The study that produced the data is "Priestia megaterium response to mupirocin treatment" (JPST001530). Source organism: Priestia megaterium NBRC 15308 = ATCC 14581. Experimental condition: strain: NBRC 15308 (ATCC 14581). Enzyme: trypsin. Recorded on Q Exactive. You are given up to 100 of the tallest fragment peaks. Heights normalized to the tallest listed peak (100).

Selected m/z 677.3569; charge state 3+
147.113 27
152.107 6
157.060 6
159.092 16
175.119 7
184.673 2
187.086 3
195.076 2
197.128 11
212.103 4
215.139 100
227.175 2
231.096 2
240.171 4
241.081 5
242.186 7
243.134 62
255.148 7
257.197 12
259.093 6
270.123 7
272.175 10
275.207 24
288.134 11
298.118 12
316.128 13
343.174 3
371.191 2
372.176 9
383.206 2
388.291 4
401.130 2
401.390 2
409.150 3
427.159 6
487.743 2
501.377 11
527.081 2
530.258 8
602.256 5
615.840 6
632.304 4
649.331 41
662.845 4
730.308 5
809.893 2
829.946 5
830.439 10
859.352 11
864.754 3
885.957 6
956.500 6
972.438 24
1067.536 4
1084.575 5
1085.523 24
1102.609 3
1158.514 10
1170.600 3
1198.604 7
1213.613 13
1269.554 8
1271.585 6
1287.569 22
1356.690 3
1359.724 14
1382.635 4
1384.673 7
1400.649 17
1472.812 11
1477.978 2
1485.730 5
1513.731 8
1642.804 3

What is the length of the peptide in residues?
It contains 16 residues.

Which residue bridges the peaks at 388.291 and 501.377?
The match is leucine or isoleucine (L/I): gap 113.086, residue mass 113.084.

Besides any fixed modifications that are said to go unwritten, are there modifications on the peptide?
No modification to report.

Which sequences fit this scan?
LEEWIEQSNREDLIKK
Confidence in the match: 99%

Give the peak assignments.
* 147.113 = y1
* 159.092 = immonium W
* 215.139 = a2
* 227.175 = int. LI
* 231.096 = int. EE-CO
* 241.081 = int. EE-H2O
* 242.186 = int. IK
* 243.134 = b2
* 257.197 = y2-H2O
* 259.093 = int. EE
* 275.207 = y2
* 288.134 = int. EW-CO
* 298.118 = int. EW-H2O
* 316.128 = int. EW
* 371.191 = int. IEQ
* 372.176 = b3
* 388.291 = y3
* 501.377 = y4
* 615.840 = y10^2
* 829.946 = y13^2
* 885.957 = y14-NH3^2
* 1102.609 = y9
* 1359.724 = y11
* 1472.812 = y12

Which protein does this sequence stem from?
General stress protein 13 (yugI, A0A0B6ANP4), residues 118 to 133.

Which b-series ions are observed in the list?
b2 and b3.

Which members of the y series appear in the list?
y1, y2, y3, y4, y9, y10, y11, y12 and y13.